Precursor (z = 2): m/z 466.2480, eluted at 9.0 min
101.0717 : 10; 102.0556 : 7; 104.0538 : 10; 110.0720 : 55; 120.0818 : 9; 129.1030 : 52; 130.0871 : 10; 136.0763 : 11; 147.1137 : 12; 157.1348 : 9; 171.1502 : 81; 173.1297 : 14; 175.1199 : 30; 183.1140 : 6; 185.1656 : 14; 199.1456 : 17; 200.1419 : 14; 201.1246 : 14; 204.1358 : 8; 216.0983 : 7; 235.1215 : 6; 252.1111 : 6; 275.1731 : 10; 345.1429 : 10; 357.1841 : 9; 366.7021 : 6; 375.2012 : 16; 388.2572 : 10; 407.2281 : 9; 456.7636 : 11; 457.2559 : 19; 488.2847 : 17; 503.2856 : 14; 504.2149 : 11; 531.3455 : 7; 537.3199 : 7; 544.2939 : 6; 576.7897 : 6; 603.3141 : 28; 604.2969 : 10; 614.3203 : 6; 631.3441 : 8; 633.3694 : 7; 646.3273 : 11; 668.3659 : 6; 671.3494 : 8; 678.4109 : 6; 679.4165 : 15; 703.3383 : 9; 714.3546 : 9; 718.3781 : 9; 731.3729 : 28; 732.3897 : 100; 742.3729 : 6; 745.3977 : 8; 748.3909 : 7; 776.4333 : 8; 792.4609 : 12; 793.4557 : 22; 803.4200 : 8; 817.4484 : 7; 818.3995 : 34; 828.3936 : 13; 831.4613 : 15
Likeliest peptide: LSQDIAER (near certain, 99%)
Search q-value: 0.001; Protein: 3-hydroxybutyryl-CoA dehydrogenase (DEACI_1874, A0A8S0WY01); Protein positions: 62-69; Species: Acididesulfobacillus acetoxydans; Residues the ladder does not order: A6-E7
Fragment annotation: 101.0717 is immonium Q; 102.0556 is immonium E; 173.1297 is a2; 175.1199 is y1; 183.1140 is b2-18; 201.1246 is b2; 375.2012 is y3; 488.2847 is y4; 603.3141 is y5; 731.3729 is y6; 818.3995 is y7

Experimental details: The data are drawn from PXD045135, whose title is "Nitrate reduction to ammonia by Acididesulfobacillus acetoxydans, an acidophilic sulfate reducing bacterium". Sample origin: Acididesulfobacillus acetoxydans. Acididesulfobacillus acetoxydans, an acidophilic sulfate reducer, was grown with nitrate or sulfate as electron acceptor to find enzymes of dissimilatory nitrate reduction to ammonium. Comparative proteomics of four biological replicates per condition was performed. Experimental condition: strain: DSM 29876; material: cells; medium: anoxic basal medium with glycerol and yeast extract; time: mid-exponential phase; treatment: nitrate as electron acceptor (20 mM nitrate). The proteins had been digested by trypsin. For these measurements the instrument was Orbitrap Exploris 480 and fragmentation was done by HCD.